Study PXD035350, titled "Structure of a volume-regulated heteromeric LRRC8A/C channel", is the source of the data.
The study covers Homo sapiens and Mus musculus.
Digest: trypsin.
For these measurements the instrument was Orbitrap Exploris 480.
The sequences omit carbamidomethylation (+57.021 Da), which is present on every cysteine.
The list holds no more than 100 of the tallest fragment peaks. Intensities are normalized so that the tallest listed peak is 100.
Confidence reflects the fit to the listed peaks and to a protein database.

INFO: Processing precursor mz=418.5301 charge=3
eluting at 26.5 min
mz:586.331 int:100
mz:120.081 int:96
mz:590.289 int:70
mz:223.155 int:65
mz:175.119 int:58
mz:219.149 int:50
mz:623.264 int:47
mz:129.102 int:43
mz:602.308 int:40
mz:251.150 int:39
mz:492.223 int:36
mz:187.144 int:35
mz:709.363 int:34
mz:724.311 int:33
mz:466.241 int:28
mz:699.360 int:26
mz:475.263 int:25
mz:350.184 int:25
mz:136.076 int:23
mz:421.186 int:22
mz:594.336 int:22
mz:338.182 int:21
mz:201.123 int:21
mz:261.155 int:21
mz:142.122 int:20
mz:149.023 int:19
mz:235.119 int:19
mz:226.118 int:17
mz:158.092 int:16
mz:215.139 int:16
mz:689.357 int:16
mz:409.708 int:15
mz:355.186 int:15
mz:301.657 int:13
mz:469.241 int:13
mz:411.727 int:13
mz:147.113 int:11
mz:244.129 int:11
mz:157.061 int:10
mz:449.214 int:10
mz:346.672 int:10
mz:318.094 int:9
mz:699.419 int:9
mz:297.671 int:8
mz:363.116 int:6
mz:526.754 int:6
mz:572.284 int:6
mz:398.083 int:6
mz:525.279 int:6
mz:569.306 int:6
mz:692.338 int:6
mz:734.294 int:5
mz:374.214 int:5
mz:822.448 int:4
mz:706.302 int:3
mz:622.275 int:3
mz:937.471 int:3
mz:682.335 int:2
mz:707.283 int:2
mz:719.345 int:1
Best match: NSDDIDKQYR
Posterior probability: 99%
Other candidates: -
Error: +0.1 ppm
Share of listed intensity explained: 23%
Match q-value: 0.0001
Precursor neutral mass: 1252.568 Da
Order not fixed by the main ion series: N1-S2
Annotated peaks: [(175.119, "y1"), (709.363, "y5"), (466.241, "y3"), (136.076, "immonium Y"), (594.336, "y4"), (338.182, "y2"), (158.092, "y1-NH3"), (355.186, "y5(2+)"), (469.241, "y7(2+)"), (411.727, "y6(2+)"), (449.214, "y3-NH3"), (346.672, "y5-NH3(2+)"), (318.094, "internal SDD"), (297.671, "y4(2+)"), (526.754, "y8(2+)"), (692.338, "y5-NH3"), (822.448, "y6"), (937.471, "y7")]
Likely also present: LTMACNK, 2+, precursor 419.20. Ions: y1 147.113, b2 215.139, y2 261.155, y3 421.186, y4 492.223, y5 623.264, y6 724.311